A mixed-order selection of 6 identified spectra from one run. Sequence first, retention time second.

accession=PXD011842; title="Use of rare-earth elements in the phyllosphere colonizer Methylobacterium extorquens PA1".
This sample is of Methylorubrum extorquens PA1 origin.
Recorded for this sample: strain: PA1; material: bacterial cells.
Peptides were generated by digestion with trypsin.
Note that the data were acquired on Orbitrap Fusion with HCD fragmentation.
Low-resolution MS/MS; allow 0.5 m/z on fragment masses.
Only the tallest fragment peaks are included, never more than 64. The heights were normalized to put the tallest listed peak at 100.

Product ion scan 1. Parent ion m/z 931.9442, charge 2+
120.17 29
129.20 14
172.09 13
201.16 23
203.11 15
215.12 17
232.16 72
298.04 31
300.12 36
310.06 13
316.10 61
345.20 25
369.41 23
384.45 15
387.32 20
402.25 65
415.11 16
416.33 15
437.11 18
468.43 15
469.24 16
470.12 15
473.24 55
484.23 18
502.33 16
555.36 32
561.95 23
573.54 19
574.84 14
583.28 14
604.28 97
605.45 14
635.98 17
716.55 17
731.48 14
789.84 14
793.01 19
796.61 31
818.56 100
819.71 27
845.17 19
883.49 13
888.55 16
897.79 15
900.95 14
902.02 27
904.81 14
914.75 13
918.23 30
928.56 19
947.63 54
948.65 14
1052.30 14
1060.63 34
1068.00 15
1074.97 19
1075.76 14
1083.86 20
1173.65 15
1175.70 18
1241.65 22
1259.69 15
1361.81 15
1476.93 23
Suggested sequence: SDLADADDLETLMAGIGR
Assignment confidence: 99%
What each peak is: 203.11 is b2 | 215.12 is y2-NH3 | 232.16 is y2 | 298.04 is b3-H2O | 316.10 is b3 | 345.20 is y3 | 387.32 is b4 | 402.25 is y4 | 473.24 is y5 | 484.23 is b5-H2O | 502.33 is b5 | 555.36 is b6-H2O | 604.28 is y6 | 605.45 is y6 isotope | 818.56 is y8 | 819.71 is y8 isotope | 947.63 is y9 | 948.65 is y9 isotope | 1060.63 is y10 | 1175.70 is y11 | 1241.65 is b12-H2O | 1259.69 is b12 | 1361.81 is y13 | 1476.93 is y14
Retention time: 100.3 min

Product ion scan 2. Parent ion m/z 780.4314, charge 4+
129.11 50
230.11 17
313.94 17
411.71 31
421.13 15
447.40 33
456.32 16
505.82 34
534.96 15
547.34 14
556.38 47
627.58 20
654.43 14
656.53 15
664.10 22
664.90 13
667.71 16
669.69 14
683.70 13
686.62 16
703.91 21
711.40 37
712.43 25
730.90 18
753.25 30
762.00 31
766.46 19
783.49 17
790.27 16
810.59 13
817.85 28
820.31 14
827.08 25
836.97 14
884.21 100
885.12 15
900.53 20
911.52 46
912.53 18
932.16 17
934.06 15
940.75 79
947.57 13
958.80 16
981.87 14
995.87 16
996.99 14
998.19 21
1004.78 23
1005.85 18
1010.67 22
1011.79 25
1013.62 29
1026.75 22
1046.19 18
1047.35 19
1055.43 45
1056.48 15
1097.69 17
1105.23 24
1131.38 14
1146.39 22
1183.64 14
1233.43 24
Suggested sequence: KISPEVVSAVTQIDEPSKLADTVGSHLAVK
Assignment confidence: 99%
What each peak is: 129.11 is y1-H2O | 456.32 is b9 2+ or y9 2+ | 505.82 is b10 2+ | 556.38 is b11 2+ | 627.58 is y18 3+ | 654.43 is y6 | 711.40 is y7 | 762.00 is y15 2+ | 810.59 is y8 | 884.21 is y17 2+ | 911.52 is y9 or b9 | 940.75 is y18 2+ | 958.80 is b28 3+ | 1004.78 is y19 2+ | 1010.67 is b10 | 1011.79 is b19 2+ | 1046.19 is y20-H2O 2+ | 1047.35 is b20 2+ | 1055.43 is y20 2+ | 1097.69 is y11 | 1183.64 is y23 2+ | 1233.43 is y24 2+ or b24 2+
Retention time: 72.3 min

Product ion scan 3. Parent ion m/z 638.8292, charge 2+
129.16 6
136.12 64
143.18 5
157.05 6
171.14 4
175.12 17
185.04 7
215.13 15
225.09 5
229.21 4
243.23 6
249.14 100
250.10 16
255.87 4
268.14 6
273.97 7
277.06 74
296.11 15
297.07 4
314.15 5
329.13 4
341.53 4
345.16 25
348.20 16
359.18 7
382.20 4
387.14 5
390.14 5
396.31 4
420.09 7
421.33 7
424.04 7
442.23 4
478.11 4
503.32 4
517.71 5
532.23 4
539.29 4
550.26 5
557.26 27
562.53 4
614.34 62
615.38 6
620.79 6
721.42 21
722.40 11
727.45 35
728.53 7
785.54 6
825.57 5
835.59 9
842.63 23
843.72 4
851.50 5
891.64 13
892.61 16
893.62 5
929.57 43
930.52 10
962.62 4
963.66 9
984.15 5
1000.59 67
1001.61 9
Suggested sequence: YLASDLGPDGIR
Assignment confidence: 99%
What each peak is: 157.05 is y1-H2O | 175.12 is y1 | 249.14 is a2 | 277.06 is b2 | 345.16 is y3 | 348.20 is b3 | 442.23 is y4-H2O | 532.23 is b5-H2O | 539.29 is y5-H2O | 550.26 is b5 | 557.26 is y5 | 614.34 is y6 | 615.38 is y6 isotope | 727.45 is y7 | 728.53 is y7 isotope | 842.63 is y8 | 843.72 is y8 isotope | 929.57 is y9 | 930.52 is y9 isotope | 1000.59 is y10 | 1001.61 is y10 isotope
Retention time: 54.5 min

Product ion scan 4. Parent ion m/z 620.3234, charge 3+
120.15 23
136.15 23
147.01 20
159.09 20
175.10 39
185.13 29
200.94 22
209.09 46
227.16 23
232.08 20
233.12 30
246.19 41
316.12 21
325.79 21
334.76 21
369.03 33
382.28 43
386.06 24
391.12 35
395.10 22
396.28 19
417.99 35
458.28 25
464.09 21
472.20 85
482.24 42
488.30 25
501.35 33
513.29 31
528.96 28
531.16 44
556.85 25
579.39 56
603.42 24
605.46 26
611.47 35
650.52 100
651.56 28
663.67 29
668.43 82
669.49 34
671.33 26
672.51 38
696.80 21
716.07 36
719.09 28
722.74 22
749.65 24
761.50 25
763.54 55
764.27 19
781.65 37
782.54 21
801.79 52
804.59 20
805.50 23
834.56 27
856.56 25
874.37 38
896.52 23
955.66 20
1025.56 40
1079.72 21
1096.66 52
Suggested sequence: HAWLAALAEDIADLHGR
Assignment confidence: 99%
What each peak is: 159.09 is imm. W | 175.10 is y1 | 209.09 is b2 | 232.08 is y2 | 325.79 is b6 2+ | 334.76 is y6 2+ | 369.03 is y3 | 382.28 is b7 2+ | 395.10 is b3 | 417.99 is b8 2+ | 482.24 is y4 or b9 2+ | 513.29 is y9 2+ | 579.39 is b5 | 605.46 is y11 2+ | 650.52 is b6 | 651.56 is b6 isotope | 668.43 is y6 | 669.49 is y6 isotope | 763.54 is b7 | 781.65 is y7 | 782.54 is y7 isotope | 805.50 is b15-H2O 2+ | 834.56 is b8 | 896.52 is y8 | 1025.56 is y9 | 1096.66 is y10
Retention time: 83.5 min

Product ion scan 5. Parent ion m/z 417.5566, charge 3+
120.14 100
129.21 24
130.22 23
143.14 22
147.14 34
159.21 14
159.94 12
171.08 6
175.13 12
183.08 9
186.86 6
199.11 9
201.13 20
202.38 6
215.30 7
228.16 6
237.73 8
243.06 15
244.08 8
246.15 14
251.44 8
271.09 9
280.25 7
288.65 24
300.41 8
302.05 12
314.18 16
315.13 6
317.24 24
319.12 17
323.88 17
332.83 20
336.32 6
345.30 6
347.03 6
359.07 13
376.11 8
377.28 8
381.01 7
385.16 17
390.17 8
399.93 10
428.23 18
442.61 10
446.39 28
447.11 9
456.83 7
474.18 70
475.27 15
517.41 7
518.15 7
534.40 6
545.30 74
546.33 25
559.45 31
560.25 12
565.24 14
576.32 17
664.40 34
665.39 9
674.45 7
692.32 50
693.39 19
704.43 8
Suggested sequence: MRADAFLEAVK
Assignment confidence: 99%
What each peak is: 120.14 is imm. F | 147.14 is y1 | 159.21 is y3 2+ | 228.16 is y2-H2O | 237.73 is b4 2+ | 246.15 is y2 | 280.25 is y5 2+ | 317.24 is y3 | 428.23 is y4-H2O | 447.11 is y8 2+ | 474.18 is b4 | 475.27 is b4 isotope | 545.30 is b5 | 546.33 is b5 isotope | 559.45 is y5 | 692.32 is b6 | 693.39 is b6 isotope
Retention time: 53.5 min

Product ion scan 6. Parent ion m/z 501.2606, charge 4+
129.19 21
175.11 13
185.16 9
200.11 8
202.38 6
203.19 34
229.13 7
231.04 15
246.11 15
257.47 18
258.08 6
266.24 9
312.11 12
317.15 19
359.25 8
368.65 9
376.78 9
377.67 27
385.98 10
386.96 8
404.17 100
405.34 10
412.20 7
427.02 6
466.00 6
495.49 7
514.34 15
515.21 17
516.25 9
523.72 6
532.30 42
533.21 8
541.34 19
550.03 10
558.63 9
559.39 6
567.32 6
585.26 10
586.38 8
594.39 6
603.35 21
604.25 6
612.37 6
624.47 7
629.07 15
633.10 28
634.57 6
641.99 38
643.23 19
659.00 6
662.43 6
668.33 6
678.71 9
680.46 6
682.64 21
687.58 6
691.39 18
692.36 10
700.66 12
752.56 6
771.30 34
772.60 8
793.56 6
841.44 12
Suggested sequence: ETAKEQTAKEPSVAQSAAR
Assignment confidence: 99%
What each peak is: 175.11 is y1 | 229.13 is y2-NH3 | 231.04 is b2 | 246.11 is y2 | 317.15 is y3 | 404.17 is y4 | 405.34 is y4 isotope | 412.20 is b4-H2O | 515.21 is y5-NH3 | 532.30 is y5 | 533.21 is y5 isotope | 558.63 is b10 2+ | 585.26 is y6-H2O | 603.35 is y6 | 604.25 is y6 isotope | 641.99 is b12-H2O 2+ | 691.39 is b13-H2O 2+ | 700.66 is b13 2+ | 771.30 is b7-NH3 | 841.44 is b8-H2O
Retention time: 14.1 min